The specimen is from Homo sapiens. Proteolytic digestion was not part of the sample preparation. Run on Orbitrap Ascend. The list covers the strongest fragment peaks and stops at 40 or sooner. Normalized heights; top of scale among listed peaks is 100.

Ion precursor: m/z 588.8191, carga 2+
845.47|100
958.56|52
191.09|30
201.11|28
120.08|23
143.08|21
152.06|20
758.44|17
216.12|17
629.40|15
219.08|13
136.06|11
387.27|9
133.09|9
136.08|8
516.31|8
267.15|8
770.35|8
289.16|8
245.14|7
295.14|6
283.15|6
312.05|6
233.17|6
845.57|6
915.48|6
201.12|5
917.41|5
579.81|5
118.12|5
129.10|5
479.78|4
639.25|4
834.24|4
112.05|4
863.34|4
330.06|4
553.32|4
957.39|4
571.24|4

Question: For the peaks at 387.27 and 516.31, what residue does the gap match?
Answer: Observed 129.04, residue mass 129.04, matched to glutamate (E).

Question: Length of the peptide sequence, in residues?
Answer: The peptide is 10 residues long.

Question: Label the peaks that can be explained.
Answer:
- 387.27: y3 +VRL
- 516.31: y4 +E
- 629.40: y5 +L
- 758.44: y6 +E
- 845.47: y7 +S
- 958.56: y8 +I
- 479.78: y8^2
- 219.08: b2 +SM
- 191.09: a2
- 579.81: p-18^2
- 201.12: int(IS)

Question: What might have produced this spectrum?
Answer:
#1 SMISELEVRL | 0.99

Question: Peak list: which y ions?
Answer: y3, y4, y5, y6, y7 and y8.

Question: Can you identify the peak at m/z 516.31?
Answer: Peak at m/z 516.31, assigned y4: the last 4 residues (EVRL), charge 1+.

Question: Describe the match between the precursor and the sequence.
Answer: Taking 588.8183 as the calculated m/z, the error equals +1.4 ppm.